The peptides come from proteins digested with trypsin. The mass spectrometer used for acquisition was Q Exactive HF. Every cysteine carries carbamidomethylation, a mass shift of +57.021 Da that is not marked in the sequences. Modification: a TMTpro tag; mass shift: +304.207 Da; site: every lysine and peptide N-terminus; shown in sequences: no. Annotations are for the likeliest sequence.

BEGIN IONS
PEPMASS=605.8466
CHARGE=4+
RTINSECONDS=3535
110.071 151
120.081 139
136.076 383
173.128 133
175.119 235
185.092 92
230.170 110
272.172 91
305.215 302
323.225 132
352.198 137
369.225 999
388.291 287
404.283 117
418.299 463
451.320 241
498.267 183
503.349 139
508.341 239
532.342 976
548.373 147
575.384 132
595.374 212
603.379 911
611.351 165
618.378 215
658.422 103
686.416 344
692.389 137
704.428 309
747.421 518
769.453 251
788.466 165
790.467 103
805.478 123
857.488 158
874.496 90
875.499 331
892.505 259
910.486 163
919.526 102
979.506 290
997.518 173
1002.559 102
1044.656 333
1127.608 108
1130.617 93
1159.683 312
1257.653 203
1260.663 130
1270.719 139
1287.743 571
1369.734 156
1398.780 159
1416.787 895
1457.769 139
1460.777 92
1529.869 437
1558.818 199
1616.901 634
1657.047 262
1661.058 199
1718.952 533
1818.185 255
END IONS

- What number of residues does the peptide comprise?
  Its length is 16 residues.

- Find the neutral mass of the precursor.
  2419.357 Da, the result of (m/z minus 1.00728) times 4.

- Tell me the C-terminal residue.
  Arginine, i.e. R.

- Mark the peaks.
  175.12 y1 +R, 272.17 y2 +P, 369.23 y3 +P, 498.27 y4 +E, 611.35 y5 +I, 418.30 b1 +L, 532.34 b2 +N, 603.38 b3 +A, 704.43 b4 +T, 805.48 b5 +T, 892.51 b6 +S, 352.20 y3-NH3, 686.42 b4-H2O, 874.50 b6-H2O, 575.38 a3, 790.47 internal DKIE, 305.22 tag ion

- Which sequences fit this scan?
  1. LNATTSLEQDKIEPPR (prob. 0.99)

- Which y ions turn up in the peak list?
  y1, y2, y3, y4 and y5.